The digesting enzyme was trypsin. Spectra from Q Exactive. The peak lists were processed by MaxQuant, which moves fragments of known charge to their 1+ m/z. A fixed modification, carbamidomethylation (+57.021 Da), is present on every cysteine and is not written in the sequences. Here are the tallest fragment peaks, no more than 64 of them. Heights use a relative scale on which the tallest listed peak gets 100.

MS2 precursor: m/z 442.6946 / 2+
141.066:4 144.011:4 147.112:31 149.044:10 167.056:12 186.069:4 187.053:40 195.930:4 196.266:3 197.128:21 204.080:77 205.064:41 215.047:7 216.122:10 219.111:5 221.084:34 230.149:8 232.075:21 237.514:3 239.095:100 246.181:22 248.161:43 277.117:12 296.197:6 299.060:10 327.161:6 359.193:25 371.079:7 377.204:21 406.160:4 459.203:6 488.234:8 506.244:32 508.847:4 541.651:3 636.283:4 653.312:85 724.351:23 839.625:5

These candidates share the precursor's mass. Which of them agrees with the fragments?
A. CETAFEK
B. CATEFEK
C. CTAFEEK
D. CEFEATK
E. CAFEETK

E fits best. Looking at matched b and y ions, we get 2 for A, 5 for B, 2 for C, 3 for D and 8 for E.

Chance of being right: 99%
Fragment assignments: y1 (147.11) | a2 (204.08) | internal AF (219.11) | y2-H2O (230.15) | b2 (232.08) | y2 (248.16) | internal FE (277.12) | y5²⁺ (327.16) | y3-H2O (359.19) | y3 (377.20) | internal FEE (406.16) | y4-H2O (488.23) | y4 (506.24) | y5-NH3 (636.28) | y5 (653.31) | y6 (724.35)